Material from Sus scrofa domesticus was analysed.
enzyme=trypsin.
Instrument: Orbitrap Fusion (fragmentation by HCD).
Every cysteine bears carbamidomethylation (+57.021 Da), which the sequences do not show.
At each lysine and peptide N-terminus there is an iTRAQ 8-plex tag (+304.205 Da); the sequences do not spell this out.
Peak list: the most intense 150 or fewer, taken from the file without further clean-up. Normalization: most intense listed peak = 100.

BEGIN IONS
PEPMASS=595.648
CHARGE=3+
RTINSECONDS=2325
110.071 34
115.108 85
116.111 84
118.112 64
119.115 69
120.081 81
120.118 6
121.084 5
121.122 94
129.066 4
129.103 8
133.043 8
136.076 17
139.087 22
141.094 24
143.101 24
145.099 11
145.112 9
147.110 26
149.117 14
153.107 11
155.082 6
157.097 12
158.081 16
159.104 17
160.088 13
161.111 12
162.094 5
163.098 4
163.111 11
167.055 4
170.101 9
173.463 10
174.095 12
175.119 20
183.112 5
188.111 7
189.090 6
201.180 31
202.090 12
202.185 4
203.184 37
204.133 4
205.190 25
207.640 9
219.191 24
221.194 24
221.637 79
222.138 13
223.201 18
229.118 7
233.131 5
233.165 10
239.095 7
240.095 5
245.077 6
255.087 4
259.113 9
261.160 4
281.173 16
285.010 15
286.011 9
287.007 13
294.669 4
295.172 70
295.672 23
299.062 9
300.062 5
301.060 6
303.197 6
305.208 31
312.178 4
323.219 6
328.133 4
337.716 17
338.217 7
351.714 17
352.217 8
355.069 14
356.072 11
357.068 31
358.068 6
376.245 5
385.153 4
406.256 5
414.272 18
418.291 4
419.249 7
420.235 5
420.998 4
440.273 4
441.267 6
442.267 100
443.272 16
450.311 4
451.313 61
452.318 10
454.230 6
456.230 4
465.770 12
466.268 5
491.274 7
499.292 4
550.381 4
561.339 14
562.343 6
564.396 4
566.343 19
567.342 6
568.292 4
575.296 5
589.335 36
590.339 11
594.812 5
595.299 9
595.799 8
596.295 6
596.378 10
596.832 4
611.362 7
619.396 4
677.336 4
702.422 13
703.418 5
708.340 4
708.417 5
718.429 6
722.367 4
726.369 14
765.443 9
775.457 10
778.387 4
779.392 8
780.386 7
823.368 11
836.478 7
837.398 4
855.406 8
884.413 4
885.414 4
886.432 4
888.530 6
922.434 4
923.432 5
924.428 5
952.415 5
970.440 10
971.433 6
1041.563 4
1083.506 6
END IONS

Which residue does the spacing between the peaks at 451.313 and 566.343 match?
Gap of 115.030 observed, consistent with residue mass 115.027 for aspartate (D).

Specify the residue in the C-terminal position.
Lysine, written K.

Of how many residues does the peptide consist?
A total of 9 residues.

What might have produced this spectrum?
HFILDECDK (0.99)

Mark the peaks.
[(110.07, "immonium H"), (115.11, "tag reporter"), (116.11, "tag reporter"), (118.11, "tag reporter"), (119.12, "tag reporter"), (120.12, "tag reporter"), (121.12, "tag reporter"), (133.04, "immonium C(cam)"), (221.64, "b1++"), (222.14, "b1++ M+1"), (295.17, "b2++"), (295.67, "b2++ M+1"), (351.71, "b3++"), (352.22, "b3++ M+1"), (414.27, "a1+"), (442.27, "b1+"), (443.27, "b1+ M+1"), (451.31, "y1+"), (452.32, "y1+ M+1"), (465.77, "b5++"), (466.27, "b5++ M+1"), (561.34, "a2+"), (562.34, "a2+ M+1"), (566.34, "y2+"), (567.34, "y2+ M+1"), (589.34, "b2+"), (590.34, "b2+ M+1"), (702.42, "b3+"), (726.37, "y3+"), (837.40, "y4-H2O+"), (855.41, "y4+"), (952.42, "y5-H2O+"), (970.44, "y5+"), (1041.56, "b6-H2O+"), (1083.51, "y6+")]

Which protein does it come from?
Spliceosome RNA helicase DDX39B (DDX39B, Q29024), residues 192 to 200 (not unique: other genes encoding it, 3).

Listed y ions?
y1, y2, y3, y4, y5 and y6.

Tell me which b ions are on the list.
b1, b2, b3 and b5.